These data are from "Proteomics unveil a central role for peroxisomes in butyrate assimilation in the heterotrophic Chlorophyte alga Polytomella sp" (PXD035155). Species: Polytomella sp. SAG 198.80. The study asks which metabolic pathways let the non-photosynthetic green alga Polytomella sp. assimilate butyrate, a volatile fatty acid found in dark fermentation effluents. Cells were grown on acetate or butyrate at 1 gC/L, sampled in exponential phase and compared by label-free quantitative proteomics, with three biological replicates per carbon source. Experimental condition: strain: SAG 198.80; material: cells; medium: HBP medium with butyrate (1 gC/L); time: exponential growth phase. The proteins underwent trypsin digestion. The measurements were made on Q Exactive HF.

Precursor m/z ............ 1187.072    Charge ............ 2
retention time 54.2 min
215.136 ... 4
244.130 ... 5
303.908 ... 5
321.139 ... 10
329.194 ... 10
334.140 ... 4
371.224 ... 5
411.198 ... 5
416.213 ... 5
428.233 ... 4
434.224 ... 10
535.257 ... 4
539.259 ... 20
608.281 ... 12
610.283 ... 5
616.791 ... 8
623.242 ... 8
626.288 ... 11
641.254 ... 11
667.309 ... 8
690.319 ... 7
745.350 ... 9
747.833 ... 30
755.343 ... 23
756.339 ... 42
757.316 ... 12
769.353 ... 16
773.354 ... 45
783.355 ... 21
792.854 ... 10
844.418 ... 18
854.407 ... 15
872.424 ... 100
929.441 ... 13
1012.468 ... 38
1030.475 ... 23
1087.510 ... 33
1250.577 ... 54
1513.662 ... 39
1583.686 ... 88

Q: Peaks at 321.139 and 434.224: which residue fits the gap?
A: The step is 113.085; leucine or isoleucine (L/I) has residue mass 113.084 and matches it.

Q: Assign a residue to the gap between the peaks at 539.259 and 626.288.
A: The interval measures 87.029 and matches serine (S), residue mass 87.032.

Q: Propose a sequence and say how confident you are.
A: ATTHQSFVGTGYFDAISGVITGGS
Probability correct: 99%
Other candidates: -

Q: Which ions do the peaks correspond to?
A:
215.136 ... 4 [IT internal]
244.130 ... 5 [SGV internal]
303.908 ... 5 [unassigned]
321.139 ... 10 [y4]
329.194 ... 10 [unassigned]
334.140 ... 4 [FDA internal]
371.224 ... 5 [unassigned]
411.198 ... 5 [b4]
416.213 ... 5 [y5-H2O]
428.233 ... 4 [unassigned]
434.224 ... 10 [y5]
535.257 ... 4 [unassigned]
539.259 ... 20 [b5]
608.281 ... 12 [b6-H2O]
610.283 ... 5 [unassigned]
616.791 ... 8 [b12-H2O^2+]
623.242 ... 8 [unassigned]
626.288 ... 11 [b6]
641.254 ... 11 [unassigned]
667.309 ... 8 [unassigned]
690.319 ... 7 [b13-H2O^2+]
745.350 ... 9 [unassigned]
747.833 ... 30 [b14-H2O^2+]
755.343 ... 23 [b7-H2O]
756.339 ... 42 [b7-NH3]
757.316 ... 12 [unassigned]
769.353 ... 16 [unassigned]
773.354 ... 45 [b7]
783.355 ... 21 [b15-H2O^2+]
792.854 ... 10 [unassigned]
844.418 ... 18 [unassigned]
854.407 ... 15 [b8-H2O]
872.424 ... 100 [b8]
929.441 ... 13 [b9]
1012.468 ... 38 [b10-H2O]
1030.475 ... 23 [unassigned]
1087.510 ... 33 [b11]
1250.577 ... 54 [b12]
1513.662 ... 39 [unassigned]
1583.686 ... 88 [unassigned]

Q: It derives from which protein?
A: Isocitrate lyase (PPAR00522_LOCUS6381, A0A7S0YDB3, Polytomella parva), residues 152 to 175.

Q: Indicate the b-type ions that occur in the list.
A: b4, b5, b6, b7, b8, b9, b11 and b12.

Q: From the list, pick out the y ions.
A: y4 and y5.